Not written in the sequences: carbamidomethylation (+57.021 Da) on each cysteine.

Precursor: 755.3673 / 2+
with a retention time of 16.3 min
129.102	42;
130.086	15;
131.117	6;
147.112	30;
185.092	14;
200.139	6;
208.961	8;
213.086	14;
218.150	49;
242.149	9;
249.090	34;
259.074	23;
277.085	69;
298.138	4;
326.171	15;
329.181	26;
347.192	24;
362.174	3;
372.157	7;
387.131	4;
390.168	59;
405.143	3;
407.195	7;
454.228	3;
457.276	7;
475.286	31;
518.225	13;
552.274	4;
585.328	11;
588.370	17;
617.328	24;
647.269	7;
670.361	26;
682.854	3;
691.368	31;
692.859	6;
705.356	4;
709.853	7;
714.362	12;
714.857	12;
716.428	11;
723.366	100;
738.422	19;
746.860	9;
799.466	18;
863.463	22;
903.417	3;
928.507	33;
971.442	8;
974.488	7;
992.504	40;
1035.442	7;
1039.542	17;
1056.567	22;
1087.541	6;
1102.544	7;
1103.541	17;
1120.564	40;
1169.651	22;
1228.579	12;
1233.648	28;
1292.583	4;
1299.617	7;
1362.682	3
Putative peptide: M(+15.99)ELQEM(+15.99)QLKEAK, uncertain; alternatively M(+15.99)EIQEM(+15.99)QLKEAK, uncertain
I/L variants: identical fragment masses.
Ions assigned, assuming the first:
723.37	p-CH4SO 2+
277.09	b2
390.17	b3
218.15	y2
129.10	y1-H2O
992.50	y8
1120.56	y9
249.09	a2
928.51	y8-CH4SO
475.29	y4
147.11	y1
1233.65	y10
329.18	y3-H2O
347.19	y3
617.33	y10 2+
259.07	b2-H2O
863.46	y7
1056.57	y9-CH4SO
1169.65	y10-CH4SO
799.47	y7-CH4SO
1103.54	y9-NH3
588.37	y5
326.17	b3-CH4SO
130.09	y1-NH3
213.09	b2-CH4SO
518.23	b4
1228.58	b10-CH4SO
716.43	y6
585.33	y10-CH4SO 2+
242.15	LQ internal
746.86	p-NH3 2+
971.44	b8-CH4SO
372.16	b3-H2O
1035.44	b8
974.49	y8-H2O
1299.62	b11-CH4SO
1102.54	y9-H2O
647.27	b5
457.28	y4-H2O
200.14	y2-H2O
1292.58	b10
552.27	y9-NH3 2+
387.13	QEM(+15.99)-H2O internal
454.23	b4-CH4SO
362.17	a3
405.14	QEM(+15.99) internal
1362.68	y11

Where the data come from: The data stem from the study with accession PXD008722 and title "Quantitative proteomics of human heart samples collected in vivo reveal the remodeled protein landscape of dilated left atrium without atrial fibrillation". Taxonomy: Homo sapiens. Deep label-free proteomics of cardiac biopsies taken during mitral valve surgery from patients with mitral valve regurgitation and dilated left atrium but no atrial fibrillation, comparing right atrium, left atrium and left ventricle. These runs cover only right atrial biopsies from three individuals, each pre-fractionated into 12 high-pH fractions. Digestion enzyme: trypsin. The fragmentation method was HCD, and the measurements were made on Q Exactive.